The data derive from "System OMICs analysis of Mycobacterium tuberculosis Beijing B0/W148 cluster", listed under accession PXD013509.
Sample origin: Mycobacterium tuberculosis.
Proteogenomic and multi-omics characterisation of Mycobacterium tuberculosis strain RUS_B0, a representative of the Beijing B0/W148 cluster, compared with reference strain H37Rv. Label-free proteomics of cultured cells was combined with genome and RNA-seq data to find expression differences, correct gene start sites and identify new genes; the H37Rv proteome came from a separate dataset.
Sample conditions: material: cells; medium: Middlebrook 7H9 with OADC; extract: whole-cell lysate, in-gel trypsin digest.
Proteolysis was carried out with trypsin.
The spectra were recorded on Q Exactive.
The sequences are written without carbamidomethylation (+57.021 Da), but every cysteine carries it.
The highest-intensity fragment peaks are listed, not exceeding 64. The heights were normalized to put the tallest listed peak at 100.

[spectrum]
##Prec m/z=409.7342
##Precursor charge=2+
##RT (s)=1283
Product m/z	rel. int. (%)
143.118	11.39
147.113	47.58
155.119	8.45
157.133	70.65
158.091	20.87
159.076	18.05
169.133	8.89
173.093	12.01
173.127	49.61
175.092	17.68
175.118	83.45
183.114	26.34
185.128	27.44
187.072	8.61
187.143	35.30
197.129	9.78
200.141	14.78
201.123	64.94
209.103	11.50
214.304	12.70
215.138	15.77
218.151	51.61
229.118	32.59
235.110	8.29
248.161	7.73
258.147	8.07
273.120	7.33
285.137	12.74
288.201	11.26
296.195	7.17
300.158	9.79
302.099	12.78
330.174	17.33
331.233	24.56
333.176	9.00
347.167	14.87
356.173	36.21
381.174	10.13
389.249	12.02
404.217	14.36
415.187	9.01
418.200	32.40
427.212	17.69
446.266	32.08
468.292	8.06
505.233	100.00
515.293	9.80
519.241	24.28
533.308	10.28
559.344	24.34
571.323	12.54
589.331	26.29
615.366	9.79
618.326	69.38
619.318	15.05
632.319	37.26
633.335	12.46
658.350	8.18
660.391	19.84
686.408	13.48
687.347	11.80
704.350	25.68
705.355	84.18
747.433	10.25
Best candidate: ASTLDLAK (confident, 99%)
Intensity explained: 20%; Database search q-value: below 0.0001; Protein: Uncharacterized glycosyl hydrolase Rv3401 (Rv3401, P9WN13); Location: 387-394; Protein's organism: Mycobacterium tuberculosis
Assignments: 147.113 = y1, 218.151 = y2, 331.233 = y3, 446.266 = y4, 559.344 = y5, 660.391 = y6, 747.433 = y7, 159.076 = b2, 200.141 = y2-H2O, 201.123 = y2-NH3